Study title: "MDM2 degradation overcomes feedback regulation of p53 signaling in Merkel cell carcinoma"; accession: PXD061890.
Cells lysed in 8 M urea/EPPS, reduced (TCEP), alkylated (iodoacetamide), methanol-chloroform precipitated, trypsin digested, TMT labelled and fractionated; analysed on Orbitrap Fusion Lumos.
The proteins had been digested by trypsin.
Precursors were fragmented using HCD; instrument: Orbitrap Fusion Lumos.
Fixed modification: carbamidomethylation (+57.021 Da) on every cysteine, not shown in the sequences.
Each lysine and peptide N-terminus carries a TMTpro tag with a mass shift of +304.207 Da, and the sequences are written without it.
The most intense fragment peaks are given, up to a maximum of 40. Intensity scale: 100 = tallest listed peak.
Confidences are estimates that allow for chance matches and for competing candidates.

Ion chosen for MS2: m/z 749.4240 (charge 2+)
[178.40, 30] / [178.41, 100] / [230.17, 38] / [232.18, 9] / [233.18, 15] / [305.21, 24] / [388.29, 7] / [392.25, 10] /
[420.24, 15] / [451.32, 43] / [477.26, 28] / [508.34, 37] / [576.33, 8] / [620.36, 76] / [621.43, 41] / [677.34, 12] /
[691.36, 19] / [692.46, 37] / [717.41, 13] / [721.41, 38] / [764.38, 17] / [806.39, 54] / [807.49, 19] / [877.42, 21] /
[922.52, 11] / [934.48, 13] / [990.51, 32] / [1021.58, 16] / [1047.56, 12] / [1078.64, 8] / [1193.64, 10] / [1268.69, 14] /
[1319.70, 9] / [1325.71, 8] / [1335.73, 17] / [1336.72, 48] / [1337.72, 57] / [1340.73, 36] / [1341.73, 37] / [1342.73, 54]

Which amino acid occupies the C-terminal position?
Lysine, i.e. K.

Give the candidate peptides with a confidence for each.
GDVDDALGK
How sure: 0.99

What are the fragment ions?
cleaved tag (305.21) | y1 (451.32) | b2 (477.26) | y2 (508.34) | b3 (576.33) | y3 (621.43) | b4 (691.36) | y4 (692.46) | b5 (806.39) | y5 (807.49) | b6 (877.42) | y6 (922.52) | b7 (990.51) | y7 (1021.58)

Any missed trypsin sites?
Missed sites: 0.

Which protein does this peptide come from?
ER degradation-enhancing alpha-mannosidase-like protein 3 (EDEM3, Q9BZQ6), residues 94 to 102.